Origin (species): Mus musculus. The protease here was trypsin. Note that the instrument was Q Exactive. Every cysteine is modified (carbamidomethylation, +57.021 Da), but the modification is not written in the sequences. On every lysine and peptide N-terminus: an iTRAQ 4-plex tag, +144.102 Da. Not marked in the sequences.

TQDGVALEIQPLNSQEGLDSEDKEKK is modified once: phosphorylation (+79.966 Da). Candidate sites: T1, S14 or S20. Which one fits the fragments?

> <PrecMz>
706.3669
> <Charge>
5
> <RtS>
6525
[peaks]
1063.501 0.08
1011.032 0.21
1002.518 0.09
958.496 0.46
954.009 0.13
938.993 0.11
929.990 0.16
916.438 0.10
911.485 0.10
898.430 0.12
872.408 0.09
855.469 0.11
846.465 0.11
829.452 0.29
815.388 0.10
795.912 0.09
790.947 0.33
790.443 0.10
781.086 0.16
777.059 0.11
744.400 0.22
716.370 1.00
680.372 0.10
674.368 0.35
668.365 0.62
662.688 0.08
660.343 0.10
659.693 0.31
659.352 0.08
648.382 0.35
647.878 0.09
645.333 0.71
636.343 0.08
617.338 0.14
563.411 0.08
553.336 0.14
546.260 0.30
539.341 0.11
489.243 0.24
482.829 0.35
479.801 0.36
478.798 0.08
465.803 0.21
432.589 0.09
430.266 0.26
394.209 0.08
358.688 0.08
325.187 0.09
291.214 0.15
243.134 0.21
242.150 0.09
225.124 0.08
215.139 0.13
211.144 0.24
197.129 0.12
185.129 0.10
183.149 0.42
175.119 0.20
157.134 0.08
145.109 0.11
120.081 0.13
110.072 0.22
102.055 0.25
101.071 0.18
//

Assigned site S14: TQDGVALEIQPLNS(+79.97)QEGLDSEDKEKK. Evidence: y7++ at 648.382, y10++ at 790.947 and y11++ at 855.469. Fits S14. Does not fit S20. Localization to S14 is in line with b5+ at 645.333, b6+ at 716.370 and b8+ at 958.496; localization to T1 is not.

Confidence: 98%
Assignments: Imm-Q 101.07; Imm-E 102.06; whole tag 145.11; internal AL-CO 157.13; internal PL-CO 183.15; internal AL 185.13; internal PL 211.14; internal LE-CO 215.14; internal LE-H2O 225.12; internal IQ 242.15; internal LE 243.13; y1+ 291.21; internal PLN 325.19; y7+++ 432.59; y4++ 482.83; b3+ 489.24; b4+ 546.26; y2+ 563.41; a5+ 617.34; b5+ 645.33; y7++ 648.38; b6+ 716.37; y16+++ 777.06; y10++ 790.95; b7+ 829.45; y11-H2O++ 846.47; y11++ 855.47; y13-H3PO4++ 954.01; b8+ 958.50; y14-H3PO4++ 1011.03